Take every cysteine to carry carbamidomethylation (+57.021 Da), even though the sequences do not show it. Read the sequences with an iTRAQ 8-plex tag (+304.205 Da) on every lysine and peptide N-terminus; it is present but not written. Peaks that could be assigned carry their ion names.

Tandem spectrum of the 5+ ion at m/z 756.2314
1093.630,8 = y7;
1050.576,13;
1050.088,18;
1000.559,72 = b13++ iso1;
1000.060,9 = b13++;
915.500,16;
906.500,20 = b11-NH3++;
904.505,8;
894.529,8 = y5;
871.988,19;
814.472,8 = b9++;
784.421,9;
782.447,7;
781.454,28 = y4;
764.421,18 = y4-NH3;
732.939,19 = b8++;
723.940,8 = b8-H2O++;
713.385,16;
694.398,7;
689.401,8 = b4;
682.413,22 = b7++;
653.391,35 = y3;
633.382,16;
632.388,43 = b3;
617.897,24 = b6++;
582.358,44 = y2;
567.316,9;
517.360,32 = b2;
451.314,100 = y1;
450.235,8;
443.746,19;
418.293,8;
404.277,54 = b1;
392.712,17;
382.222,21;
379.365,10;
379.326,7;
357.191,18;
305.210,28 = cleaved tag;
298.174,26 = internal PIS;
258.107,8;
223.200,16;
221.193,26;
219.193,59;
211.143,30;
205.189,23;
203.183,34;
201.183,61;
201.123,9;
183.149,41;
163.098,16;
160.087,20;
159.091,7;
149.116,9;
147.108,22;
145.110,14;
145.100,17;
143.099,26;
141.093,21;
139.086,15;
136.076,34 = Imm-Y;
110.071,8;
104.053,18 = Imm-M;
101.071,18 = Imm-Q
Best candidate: VLN(deam)GLKETYNSLGVPISSTVQAIQAMK isolated at M+2 - 0.90
PTMs: deamidation on N3; Monoisotopic mass: 3774.1369 Da; Organism: Microcystis aeruginosa; Order not fixed by the main ion series: L5-K6, N10-G13, V14-V20, Q21-A22

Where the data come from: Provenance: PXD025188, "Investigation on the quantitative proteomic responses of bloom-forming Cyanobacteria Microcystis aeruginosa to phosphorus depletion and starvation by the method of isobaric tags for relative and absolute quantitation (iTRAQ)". Source species: Microcystis aeruginosa. The sample: strain: FACHB-905; material: cells; medium: BG-11 with varied phosphorus; time: 7 days; mixed conditions: phosphorus 5.4 mg/L (2 replicates), 0.054 mg/L (3 replicates), 0 mg/L (3 replicates); fraction: SCX fraction 9. The protease used was trypsin. Spectra from Q Exactive HF, fragmentation method HCD.